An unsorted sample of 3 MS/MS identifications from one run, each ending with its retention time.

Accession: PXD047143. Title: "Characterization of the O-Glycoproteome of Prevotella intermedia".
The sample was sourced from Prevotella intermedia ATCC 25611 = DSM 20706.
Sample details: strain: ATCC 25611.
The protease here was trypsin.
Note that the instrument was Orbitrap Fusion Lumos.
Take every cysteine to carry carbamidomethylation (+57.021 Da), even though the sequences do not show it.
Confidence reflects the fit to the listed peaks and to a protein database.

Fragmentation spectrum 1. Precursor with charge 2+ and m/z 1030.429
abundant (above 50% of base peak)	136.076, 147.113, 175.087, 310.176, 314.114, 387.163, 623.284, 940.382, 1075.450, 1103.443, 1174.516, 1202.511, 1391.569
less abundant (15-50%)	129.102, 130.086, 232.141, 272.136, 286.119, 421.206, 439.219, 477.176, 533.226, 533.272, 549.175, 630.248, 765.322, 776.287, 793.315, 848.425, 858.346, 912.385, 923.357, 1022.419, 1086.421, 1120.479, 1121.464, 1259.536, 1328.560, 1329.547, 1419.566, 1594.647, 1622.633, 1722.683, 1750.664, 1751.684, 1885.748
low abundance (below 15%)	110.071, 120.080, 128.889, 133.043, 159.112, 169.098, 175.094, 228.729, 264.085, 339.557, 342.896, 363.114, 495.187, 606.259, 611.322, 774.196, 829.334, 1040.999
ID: RDDENYFYVGCW(+15.99)EYK - 0.90
Fragment assignments:
mz,ion
940.38,b(7)
1103.44,b(8)
623.28,y(4)-H2O
310.18,y(2)
1174.52,a(9)
136.08,immonium Y
1202.51,b(9)
1391.57,a(11)
1075.45,a(8)
147.11,y(1)
387.16,b(3)
1259.54,b(10)
129.10,y(1)-H2O
793.32,b(6)
858.35,y(6)
912.39,a(7)
1419.57,b(11)
1086.42,b(8)-NH3
130.09,y(1)-NH3
630.25,b(5)
272.14,b(2)
421.21,y(3)-H2O
439.22,y(3)
1885.75,y(14)-H2O
923.36,b(7)-NH3
765.32,a(6)
477.18,int W(+15.99)EY-H2O
1120.48,y(8)
776.29,b(6)-NH3
549.18,int GCW(+15.99)E
495.19,int W(+15.99)EY
363.11,int CW(+15.99)
133.04,immonium C(cam)
120.08,immonium F
tR = 39.8 min

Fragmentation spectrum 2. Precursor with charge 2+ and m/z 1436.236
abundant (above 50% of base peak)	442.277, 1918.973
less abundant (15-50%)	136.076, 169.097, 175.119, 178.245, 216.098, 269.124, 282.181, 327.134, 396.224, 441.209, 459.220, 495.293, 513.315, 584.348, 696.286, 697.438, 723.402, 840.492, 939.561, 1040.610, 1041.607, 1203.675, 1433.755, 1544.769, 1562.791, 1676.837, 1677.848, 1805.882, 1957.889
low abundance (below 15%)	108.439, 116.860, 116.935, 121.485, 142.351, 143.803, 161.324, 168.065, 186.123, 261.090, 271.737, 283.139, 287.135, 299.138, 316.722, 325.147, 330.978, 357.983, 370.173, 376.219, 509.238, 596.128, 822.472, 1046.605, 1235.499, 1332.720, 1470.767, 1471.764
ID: TNATAPAINVLENETEYTVE(+14.02)LAAPGLR - 0.90
Fragment assignments:
mz,ion
442.28,y(4)
1918.97,y(17)
513.32,y(5)
840.49,y(8)
697.44,y(7)
1677.85,y(15) isotope
1805.88,y(16)
584.35,y(6)
1203.68,y(11)
1433.76,y(13)
495.29,int PAINV
396.22,int PAIN
1676.84,y(15)
441.21,b(5)-H2O
1562.79,y(14)
169.10,int AP
282.18,int PAI
1041.61,y(10) isotope
216.10,b(2)
175.12,y(1)
269.12,b(3)-H2O
459.22,b(5)
939.56,y(9)
1040.61,y(10)
136.08,immonium Y
1332.72,y(12)
370.17,b(4)-H2O
287.14,b(3)
tR = 57.9 min

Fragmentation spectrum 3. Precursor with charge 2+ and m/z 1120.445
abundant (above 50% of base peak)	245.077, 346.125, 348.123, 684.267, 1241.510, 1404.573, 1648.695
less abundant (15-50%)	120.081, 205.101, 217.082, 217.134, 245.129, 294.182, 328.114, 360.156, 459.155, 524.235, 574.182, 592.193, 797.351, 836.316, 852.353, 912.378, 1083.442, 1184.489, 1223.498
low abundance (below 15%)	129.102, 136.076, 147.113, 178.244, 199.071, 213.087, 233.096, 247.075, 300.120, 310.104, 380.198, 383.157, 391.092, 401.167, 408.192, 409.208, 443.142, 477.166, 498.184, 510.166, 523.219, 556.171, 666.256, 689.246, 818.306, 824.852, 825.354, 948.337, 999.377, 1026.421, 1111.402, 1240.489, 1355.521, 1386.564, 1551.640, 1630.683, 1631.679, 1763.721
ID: N(+0.98)ETMDPFYGTGNDICDDFK - 0.99
Fragment assignments:
mz,ion
1241.51,y(11)
684.27,y(5)
1648.70,y(14)
346.13,b(3)
245.08,b(2)
348.12,int TMD
1404.57,y(12)
328.11,b(3)-H2O
1083.44,y(9)
245.13,int PF
797.35,y(6)
217.13,int PF-CO
294.18,y(2)
1184.49,y(10)
217.08,a(2)
592.19,b(5)
574.18,b(5)-H2O
360.16,int DPF
524.24,y(4)
205.10,int TM-CO
1223.50,y(11)-H2O
912.38,y(7)
836.32,b(7)
459.16,b(4)-H2O
120.08,immonium F
233.10,int TM
1551.64,y(13)
408.19,int PFY
391.09,int CDD
1026.42,y(8)
409.21,y(3)
825.35,y(14)²⁺ isotope
1631.68,y(14)-NH3
999.38,b(8)
213.09,int DP
1630.68,y(14)-H2O
523.22,int DPFY
147.11,y(1)
477.17,b(4)
1386.56,y(12)-H2O
1763.72,y(15)
824.85,y(14)²⁺
129.10,y(1)-H2O
136.08,immonium Y
247.08,int MD
689.25,b(6)
666.26,y(5)-H2O
818.31,b(7)-H2O
tR = 52.4 min